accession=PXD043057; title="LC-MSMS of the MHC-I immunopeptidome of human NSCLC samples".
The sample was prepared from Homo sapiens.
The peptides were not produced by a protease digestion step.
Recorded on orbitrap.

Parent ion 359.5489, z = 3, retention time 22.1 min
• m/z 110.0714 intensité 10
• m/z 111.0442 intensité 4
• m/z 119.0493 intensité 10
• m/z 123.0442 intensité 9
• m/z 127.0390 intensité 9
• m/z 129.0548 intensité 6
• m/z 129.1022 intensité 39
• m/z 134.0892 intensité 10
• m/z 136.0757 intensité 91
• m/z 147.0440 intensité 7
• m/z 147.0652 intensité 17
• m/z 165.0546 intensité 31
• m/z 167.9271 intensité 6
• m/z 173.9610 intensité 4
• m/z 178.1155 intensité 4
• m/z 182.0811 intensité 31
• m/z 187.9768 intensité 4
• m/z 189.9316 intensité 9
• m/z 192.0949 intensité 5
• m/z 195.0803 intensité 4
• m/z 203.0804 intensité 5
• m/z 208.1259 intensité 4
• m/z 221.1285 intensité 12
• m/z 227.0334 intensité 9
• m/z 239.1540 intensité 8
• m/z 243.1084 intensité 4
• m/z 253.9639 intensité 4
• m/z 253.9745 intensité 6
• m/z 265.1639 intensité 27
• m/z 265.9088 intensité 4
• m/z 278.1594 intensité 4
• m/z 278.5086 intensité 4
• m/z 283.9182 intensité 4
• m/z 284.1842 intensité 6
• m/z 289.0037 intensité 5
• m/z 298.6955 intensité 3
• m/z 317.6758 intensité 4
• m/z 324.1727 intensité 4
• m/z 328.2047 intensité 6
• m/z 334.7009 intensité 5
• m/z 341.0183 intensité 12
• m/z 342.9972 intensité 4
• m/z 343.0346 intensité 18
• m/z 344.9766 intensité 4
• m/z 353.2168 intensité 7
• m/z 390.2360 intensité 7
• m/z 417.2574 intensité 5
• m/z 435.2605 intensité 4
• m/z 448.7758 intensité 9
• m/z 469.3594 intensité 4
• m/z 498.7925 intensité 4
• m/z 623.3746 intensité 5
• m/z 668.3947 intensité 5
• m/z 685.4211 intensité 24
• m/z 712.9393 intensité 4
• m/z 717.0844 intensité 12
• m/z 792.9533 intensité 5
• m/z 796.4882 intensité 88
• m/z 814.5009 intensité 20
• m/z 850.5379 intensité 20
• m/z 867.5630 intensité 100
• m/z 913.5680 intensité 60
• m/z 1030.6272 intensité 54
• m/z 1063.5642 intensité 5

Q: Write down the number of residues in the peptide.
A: 8 residues long.

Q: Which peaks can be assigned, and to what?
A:
182.0811: y1 +Y
243.1084: b2 +NQ
278.1594: b4++ +RR
668.3947: b5 +L
334.7009: b5++
796.4882: b6 +K
390.2360: b6-NH3++
136.0757: immonium Y

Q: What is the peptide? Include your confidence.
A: NQRRLKVY
Match probability: 99%

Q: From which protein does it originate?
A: Armadillo repeat-containing X-linked protein 3 (ARMCX3, Q9UH62), residues 196 to 203.